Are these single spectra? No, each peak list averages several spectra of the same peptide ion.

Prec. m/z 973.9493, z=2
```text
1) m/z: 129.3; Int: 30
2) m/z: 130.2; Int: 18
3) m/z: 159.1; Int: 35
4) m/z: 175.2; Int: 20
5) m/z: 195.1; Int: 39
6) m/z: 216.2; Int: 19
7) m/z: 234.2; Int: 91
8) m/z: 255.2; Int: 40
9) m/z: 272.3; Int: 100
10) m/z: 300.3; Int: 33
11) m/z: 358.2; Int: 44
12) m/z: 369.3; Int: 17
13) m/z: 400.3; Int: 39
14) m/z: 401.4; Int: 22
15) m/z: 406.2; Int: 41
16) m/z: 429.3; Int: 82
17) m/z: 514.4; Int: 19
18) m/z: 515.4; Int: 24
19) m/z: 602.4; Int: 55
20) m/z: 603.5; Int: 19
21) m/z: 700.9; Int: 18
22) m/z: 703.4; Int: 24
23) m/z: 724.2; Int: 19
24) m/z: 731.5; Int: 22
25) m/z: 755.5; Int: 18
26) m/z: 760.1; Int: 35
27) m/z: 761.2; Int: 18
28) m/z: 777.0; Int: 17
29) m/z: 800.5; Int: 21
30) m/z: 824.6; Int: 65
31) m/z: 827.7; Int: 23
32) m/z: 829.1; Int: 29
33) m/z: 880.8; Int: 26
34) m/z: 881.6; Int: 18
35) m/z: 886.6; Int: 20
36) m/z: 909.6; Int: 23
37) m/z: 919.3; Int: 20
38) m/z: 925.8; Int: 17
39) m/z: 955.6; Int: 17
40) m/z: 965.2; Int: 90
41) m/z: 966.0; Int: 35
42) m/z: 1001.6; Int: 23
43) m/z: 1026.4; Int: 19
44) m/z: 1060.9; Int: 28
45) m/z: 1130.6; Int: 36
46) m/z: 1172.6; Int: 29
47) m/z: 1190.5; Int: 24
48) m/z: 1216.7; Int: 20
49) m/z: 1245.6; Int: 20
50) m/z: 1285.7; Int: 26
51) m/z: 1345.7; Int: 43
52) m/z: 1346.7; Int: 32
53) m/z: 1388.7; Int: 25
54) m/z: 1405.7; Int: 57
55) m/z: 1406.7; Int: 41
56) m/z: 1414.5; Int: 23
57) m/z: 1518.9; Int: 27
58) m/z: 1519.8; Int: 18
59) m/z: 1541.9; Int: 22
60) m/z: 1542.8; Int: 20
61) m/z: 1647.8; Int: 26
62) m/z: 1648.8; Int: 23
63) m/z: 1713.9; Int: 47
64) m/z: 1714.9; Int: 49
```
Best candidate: WLEIC(cam)DENREPVGDSK
Est. probability: 99%
Modifications: carbamidomethylation on C5
Matched intensity: 60%
Peak annotations: 234.2 y2 +SK, 406.2 y4 +GD, 602.4 y6 +PV, 731.5 y7 +E, 1001.6 y9 +NR, 1130.6 y10 +E, 1245.6 y11 +D, 1405.7 y12 +C(cam), 703.4 y12^2, 1518.9 y13 +I, 760.1 y13^2, 1647.8 y14 +E, 824.6 y14^2, 300.3 b2 +WL, 429.3 b3 +E, 1216.7 b9, 1345.7 b10 +E, 1541.9 b12 +PV, 1713.9 b14 +GD, 216.2 y2-18, 1388.7 y12-17, 272.3 a2, 514.4 a4, 965.2 p-18^2, 603.5 y6 isotope, 1346.7 b10 isotope, 1406.7 y12 isotope, 1519.8 y13 isotope, 1542.8 b12 isotope, 1648.8 y14 isotope, 1714.9 b14 isotope

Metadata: The sample was sourced from Zea mays. Fragmented by HCD. Fragments were measured at unit resolution, so match them within 0.5 m/z.